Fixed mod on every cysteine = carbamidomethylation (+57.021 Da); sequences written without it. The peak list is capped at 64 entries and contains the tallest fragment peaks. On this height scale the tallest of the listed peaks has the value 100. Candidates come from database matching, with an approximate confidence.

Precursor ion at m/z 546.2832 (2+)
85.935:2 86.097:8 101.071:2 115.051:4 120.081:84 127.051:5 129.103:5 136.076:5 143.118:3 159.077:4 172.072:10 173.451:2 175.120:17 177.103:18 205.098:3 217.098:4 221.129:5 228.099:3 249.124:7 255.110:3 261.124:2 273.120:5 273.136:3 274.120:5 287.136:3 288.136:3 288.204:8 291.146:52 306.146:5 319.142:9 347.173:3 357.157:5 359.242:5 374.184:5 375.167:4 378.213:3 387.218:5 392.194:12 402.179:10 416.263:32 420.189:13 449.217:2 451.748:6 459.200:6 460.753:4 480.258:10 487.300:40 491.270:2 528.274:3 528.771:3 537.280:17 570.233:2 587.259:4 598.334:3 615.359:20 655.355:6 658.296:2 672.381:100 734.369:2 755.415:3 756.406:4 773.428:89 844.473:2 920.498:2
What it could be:
1. GGGFTGQAGAIR, firm
Mods: none | Molecular formula: C46H74N16O15 | Theoretical neutral mass: 1090.5520 Da | Precursor mass error: -0.1 ppm | Explained intensity: 89% | Precursor neutral mass: 1090.552 Da | Order taken from the database: none
Fragment annotation:
imm L/I 86.097
imm Q 101.071
b2+ 115.051
imm F 120.081
int TG 159.077
b3+ 172.072
y1+ 175.120
int GF-CO 177.103
int GF 205.098
int FT-CO 221.129
int FT 249.124
int TGQ 287.136
int GFT-H2O 288.136
y2+ 288.204
a4+ 291.146
int GFT 306.146
b4+ 319.142
y3+ 359.242
y8-H2O++ 378.213
y8++ 387.218
a5+ 392.194
b5-H2O+ 402.179
y4+ 416.263
b5+ 420.189
y9-H2O++ 451.748
b6-H2O+ 459.200
y9++ 460.753
y10-H2O++ 480.258
y5+ 487.300
prec-H2O++ 537.280
b7-H2O+ 587.259
y6-NH3+ 598.334
y6+ 615.359
y7-NH3+ 655.355
b8-H2O+ 658.296
y7+ 672.381
y8-H2O+ 755.415
y8-NH3+ 756.406
y8+ 773.428
y9+ 920.498

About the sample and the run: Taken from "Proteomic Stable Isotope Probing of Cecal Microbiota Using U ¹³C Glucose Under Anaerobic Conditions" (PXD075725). The sample: organism: mouse cecal microbiota; treatment: 100% U-13C glucose labelling; medium: deoxygenated M9 medium with 0.3 g/L sodium thioglycolate; setting: anaerobic incubation. Proteolytic enzyme: trypsin. Run on Orbitrap Fusion Lumos, fragmented with HCD.